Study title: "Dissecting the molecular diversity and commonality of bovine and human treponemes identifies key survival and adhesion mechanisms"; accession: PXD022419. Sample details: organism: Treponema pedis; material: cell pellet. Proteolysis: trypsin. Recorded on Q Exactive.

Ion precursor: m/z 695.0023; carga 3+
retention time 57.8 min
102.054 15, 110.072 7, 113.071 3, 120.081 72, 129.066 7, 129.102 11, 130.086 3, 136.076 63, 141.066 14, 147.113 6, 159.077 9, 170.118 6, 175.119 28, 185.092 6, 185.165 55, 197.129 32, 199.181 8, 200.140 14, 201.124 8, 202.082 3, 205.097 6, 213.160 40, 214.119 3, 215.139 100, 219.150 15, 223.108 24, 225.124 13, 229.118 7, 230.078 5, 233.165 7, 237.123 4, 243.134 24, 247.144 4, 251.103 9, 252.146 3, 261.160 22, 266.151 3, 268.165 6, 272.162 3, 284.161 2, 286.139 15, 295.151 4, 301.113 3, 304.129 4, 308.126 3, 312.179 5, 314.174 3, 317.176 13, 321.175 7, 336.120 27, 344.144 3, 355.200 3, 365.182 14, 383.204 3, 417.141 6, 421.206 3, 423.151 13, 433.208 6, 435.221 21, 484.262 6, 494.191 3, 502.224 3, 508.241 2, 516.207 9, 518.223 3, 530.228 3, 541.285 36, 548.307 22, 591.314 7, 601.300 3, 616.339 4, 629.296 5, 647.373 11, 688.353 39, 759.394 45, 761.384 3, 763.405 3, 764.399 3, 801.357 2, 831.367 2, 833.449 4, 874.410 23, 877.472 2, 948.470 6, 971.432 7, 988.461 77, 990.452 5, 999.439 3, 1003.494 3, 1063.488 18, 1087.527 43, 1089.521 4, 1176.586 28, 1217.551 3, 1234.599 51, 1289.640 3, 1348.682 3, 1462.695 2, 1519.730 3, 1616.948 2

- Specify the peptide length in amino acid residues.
  19 residues in total.

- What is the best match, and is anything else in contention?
  ELASYGDIFVNDAFGTAHR (0.99)

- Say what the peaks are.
  - a1, 102.054
- H immonium, 110.072
- F immonium, 120.081
- Y immonium, 136.076
- int. AS-H2O, 141.066
- int. AS, 159.077
- y1, 175.119
- int. DI-CO, 201.124
- int. ND-CO, 202.082
- int. FG, 205.097
- int. VN, 214.119
- a2, 215.139
- int. FV-CO, 219.150
- int. SY-CO, 223.108
- b2-H2O, 225.124
- int. DI, 229.118
- int. ND, 230.078
- int. IF-CO, 233.165
- b2, 243.134
- int. FV, 247.144
- int. SY, 251.103
- int. IF, 261.160
- int. LAS, 272.162
- int. GDI, 286.139
- y2-NH3, 295.151
- int. NDA, 301.113
- int. SYG, 308.126
- y2, 312.179
- b3, 314.174
- int. YGD, 336.120
- int. SYGD, 423.151
- int. GDIF, 433.208
- int. LASY, 435.221
- y4, 484.262
- y5, 541.285
- y6, 688.353
- y7, 759.394
- y8, 874.410
- y9-NH3, 971.432
- y9, 988.461
- y10, 1087.527
- y11, 1234.599
- y13, 1462.695
- y14, 1519.730

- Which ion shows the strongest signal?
  Peak at m/z 215.139, assigned a2: the first 2 residues (EL), charge 1+, minus CO.